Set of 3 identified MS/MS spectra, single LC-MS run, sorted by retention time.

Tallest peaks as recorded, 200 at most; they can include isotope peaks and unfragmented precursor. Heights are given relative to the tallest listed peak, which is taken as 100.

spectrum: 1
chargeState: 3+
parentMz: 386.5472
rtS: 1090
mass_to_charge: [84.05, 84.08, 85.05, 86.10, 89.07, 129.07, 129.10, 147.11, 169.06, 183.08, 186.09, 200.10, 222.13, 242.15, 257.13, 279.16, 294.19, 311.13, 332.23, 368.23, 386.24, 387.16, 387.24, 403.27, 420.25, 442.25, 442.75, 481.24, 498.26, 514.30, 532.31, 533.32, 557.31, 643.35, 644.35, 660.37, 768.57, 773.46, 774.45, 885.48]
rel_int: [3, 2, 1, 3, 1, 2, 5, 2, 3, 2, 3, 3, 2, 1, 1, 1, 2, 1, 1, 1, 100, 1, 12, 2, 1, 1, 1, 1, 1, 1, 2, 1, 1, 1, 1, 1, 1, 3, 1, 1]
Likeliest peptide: GQAQLQEAGKK (prob. 0.99)
Calculated monoisotopic mass: 1156.6200 Da; Share of listed intensity explained: 25%
Explained peaks:
147.11  y1
332.23  y3
403.27  y4
532.31  y5
660.37  y6
773.46  y7
186.09  b2
257.13  b3
498.26  b5
129.10  y1-H2O
514.30  y5-H2O
643.35  y6-NH3
442.25  y8-H2O^2
442.75  y8-NH3^2
169.06  b2-NH3
481.24  b5-NH3
129.07  AG internal
200.10  QA internal
242.15  QL internal
84.05  Imm-E-H2O
84.08  Imm-K-NH3
86.10  Imm-L/I
85.05  Imm-E-H2O M+1
533.32  y5 M+1
644.35  y6-NH3 M+1
774.45  y7 M+1

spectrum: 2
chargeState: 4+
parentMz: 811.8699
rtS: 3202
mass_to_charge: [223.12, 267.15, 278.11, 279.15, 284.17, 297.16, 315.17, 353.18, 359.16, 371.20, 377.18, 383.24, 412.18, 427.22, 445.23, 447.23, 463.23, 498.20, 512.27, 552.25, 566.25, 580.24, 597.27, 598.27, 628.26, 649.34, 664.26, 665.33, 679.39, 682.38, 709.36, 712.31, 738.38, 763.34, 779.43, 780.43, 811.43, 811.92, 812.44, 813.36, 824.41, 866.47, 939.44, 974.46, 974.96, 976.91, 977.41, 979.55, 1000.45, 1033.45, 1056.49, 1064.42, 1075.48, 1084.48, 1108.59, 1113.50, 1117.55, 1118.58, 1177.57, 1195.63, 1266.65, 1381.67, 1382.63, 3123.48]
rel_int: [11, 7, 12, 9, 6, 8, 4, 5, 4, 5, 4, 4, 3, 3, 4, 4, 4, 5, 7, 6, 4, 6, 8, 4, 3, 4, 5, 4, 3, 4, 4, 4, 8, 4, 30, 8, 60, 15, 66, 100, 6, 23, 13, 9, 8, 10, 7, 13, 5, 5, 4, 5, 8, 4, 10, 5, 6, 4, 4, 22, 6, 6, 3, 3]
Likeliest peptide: GYYNVFFENYANDTESNVHNKPEEVHK (prob. 0.90)
Calculated monoisotopic mass: 3243.4534 Da; Share of listed intensity explained: 18%
Explained peaks:
284.17  y2
383.24  y3
512.27  y4
738.38  y6
866.47  y7
709.36  y12^2
824.41  y14^2
974.46  y17^2
498.20  b4
597.27  b5
1033.45  b26^3
267.15  y2-NH3
580.24  b5-NH3
377.18  YNV internal
598.27  b5 M+1
974.96  y17^2 M+1

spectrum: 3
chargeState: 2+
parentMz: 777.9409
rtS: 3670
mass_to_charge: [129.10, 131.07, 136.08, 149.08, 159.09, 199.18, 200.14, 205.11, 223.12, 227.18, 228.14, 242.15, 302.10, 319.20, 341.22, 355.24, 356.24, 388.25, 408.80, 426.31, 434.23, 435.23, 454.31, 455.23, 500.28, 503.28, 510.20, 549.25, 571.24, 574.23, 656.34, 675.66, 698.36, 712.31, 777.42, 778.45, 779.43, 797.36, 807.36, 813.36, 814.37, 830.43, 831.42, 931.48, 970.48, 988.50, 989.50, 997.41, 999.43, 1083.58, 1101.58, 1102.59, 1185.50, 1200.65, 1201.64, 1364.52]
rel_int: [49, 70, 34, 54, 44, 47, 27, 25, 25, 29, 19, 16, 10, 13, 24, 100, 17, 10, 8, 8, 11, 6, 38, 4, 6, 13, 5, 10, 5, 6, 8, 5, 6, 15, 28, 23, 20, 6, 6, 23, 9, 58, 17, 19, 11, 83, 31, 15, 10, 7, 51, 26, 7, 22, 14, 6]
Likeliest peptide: IIQVLGTPTEDQLK (prob. 0.99)
Calculated monoisotopic mass: 1553.8665 Da; Share of listed intensity explained: 57%
Explained peaks:
388.25  y3
503.28  y4
830.43  y7
931.48  y8
988.50  y9
1101.58  y10
1200.65  y11
227.18  b2
355.24  b3
454.31  b4
129.10  y1-H2O
1083.58  y10-H2O
656.34  y12-NH3^2
199.18  a2
426.31  a4
200.14  QV-CO internal
228.14  QV internal
242.15  IQ internal
341.22  IQV internal
571.24  PTEDQ internal
356.24  b3 M+1
989.50  y9 M+1
1102.59  y10 M+1
1201.64  y11 M+1

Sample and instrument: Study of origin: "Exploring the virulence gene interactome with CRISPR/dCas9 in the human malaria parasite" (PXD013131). Species sampled: Plasmodium falciparum 3D7. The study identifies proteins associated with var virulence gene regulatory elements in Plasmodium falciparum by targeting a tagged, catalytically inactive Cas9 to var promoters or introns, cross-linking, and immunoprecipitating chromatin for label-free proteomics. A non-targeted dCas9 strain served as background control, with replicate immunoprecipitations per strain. The enzyme used for digestion was trypsin. The instrument in this experiment was Q Exactive HF-X; ions were fragmented by HCD.